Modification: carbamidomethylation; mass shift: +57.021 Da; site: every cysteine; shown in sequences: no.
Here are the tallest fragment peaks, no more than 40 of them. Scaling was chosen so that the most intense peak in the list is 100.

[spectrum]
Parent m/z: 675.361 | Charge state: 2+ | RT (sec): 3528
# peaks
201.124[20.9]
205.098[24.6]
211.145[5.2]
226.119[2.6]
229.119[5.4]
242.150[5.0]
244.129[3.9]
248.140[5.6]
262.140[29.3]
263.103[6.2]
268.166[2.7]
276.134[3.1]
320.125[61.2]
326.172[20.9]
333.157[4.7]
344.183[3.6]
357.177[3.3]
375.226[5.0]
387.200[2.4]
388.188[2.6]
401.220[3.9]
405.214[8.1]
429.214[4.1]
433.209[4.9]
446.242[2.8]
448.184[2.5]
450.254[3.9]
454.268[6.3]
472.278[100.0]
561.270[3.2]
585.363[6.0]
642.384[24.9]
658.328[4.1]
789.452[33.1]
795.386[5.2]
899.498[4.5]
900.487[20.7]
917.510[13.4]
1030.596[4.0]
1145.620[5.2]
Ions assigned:
201.124: DI-CO internal
205.098: b2
211.145: LP internal
229.119: DI internal
242.150: IQ internal
244.129: y2-H2O
248.140: QF-CO internal
262.140: y2
263.103: FD internal
268.166: GLP internal
276.134: QF internal
320.125: b3
326.172: PID internal
333.157: QFG internal
357.177: DIQ internal
375.226: y3
405.214: a4
433.209: b4
446.242: IQFG internal
450.254: y8-H2O 2+
454.268: y4-H2O
472.278: y4
561.270: b5
585.363: y5
642.384: y6
789.452: y7
899.498: y8-H2O
900.487: y8-NH3
917.510: y8
1030.596: y9
1145.620: y10
Likeliest peptide: GFDIQFGLPIDK (0.99)
Mods: none; Chemical formula: C64H96N14O18; Calculated monoisotopic mass: 1348.7027 Da; Share of listed intensity explained: 94%; Backbone bonds with an ion: 9 of 11; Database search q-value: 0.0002; Source protein: Apolipophorin isoform X1 (LOC113521068, A0A6J1X726); Protein positions: 892-903; Organism: Galleria mellonella

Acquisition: This one is from Galleria mellonella. Recorded for this sample: material: saliva; time: larva; medium: beeswax. Protease used: trypsin. The experiment used Q Exactive HF as its mass spectrometer.